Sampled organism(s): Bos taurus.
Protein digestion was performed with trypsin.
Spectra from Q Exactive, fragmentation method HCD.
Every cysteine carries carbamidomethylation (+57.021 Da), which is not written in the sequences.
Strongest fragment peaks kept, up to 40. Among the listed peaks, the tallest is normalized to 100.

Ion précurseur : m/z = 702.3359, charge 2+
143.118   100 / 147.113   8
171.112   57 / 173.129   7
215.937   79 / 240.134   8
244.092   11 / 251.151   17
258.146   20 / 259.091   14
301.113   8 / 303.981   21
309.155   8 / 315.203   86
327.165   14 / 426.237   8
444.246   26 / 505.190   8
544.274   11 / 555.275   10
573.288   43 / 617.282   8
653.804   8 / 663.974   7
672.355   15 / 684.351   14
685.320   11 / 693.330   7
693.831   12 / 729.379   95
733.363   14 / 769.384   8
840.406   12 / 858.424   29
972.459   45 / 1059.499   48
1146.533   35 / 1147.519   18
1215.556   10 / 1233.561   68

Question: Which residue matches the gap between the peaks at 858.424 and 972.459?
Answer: They sit 114.035 apart, and that matches asparagine (N) (residue mass 114.043).

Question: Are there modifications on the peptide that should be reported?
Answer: Nope.

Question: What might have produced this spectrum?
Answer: GISSSNEGVEEPAK
Conf.: 0.99

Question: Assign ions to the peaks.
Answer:
a2: 143.118
y7: 729.379
y3: 315.203
y12: 1233.561
b2: 171.112
y10: 1059.499
y9: 972.459
y5: 573.288
y11: 1146.533
y8: 858.424
y4: 444.246
b3: 258.146
y6: 672.355
EE internal: 259.091
b4-H2O: 327.165
p-NH3++: 693.831
y8-H2O: 840.406
NE internal: 244.092
y5-H2O: 555.275
y12-H2O: 1215.556
y12++: 617.282
y1: 147.113
b3-H2O: 240.134
NEG internal: 301.113
y4-H2O: 426.237
p-H2O++: 693.330

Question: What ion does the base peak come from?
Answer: m/z: 143.118 | Ion: a2 | Description: the first 2 residues (GI), charge 1+, minus CO

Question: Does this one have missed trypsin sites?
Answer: No.

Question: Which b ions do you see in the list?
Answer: b2 and b3.

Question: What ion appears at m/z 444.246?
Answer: The identity of the m/z 444.246 peak is y4: the last 4 residues (EPAK), charge 1+.